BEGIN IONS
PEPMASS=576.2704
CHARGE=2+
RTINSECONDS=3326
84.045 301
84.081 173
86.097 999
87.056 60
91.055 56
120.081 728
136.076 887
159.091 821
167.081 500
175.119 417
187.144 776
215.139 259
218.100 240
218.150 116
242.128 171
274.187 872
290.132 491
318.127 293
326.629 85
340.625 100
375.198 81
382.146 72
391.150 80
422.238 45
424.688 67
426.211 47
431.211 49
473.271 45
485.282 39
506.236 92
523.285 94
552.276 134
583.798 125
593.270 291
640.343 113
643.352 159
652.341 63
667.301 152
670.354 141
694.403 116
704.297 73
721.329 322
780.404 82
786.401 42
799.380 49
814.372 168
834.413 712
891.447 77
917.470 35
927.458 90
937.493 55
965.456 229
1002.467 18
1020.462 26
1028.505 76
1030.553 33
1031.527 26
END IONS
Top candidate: WMLQSMAER, 0.99
Mods: none
Formula: C49H78N14O14S2
Theoretical neutral mass: 1150.5263 Da
Error: -0.1 ppm
Share of listed intensity explained: 41%
Backbone bonds with an ion: 7 of 8
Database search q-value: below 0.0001
Residues whose order the peaks leave open: A7-E8
Fragment ions: 175.119 is y1 | 375.198 is y3 | 506.236 is y4 | 593.270 is y5 | 721.329 is y6 | 834.413 is y7 | 965.456 is y8 | 318.127 is b2 | 431.211 is b3 | 704.297 is y6-17 | 290.132 is a2 | 84.045 is immonium E-18 | 86.097 is immonium L/I | 159.091 is immonium W
Likely also present: QMEDGHTLFDYDVR, charge 3, m/z 575.92; its peaks: 274.187 is y2 | 552.276 is y4 | 667.301 is y5 | 814.372 is y6 | 927.458 is y7 | 1028.505 is y8

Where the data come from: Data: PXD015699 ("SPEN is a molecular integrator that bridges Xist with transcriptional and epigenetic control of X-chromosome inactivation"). Sampled organism(s): Mus musculus. Sample details: material: nuclear extract; extract: GFP-trap immunoprecipitate. Digested with trypsin. How were the spectra acquired? On Q Exactive HF-X, using HCD.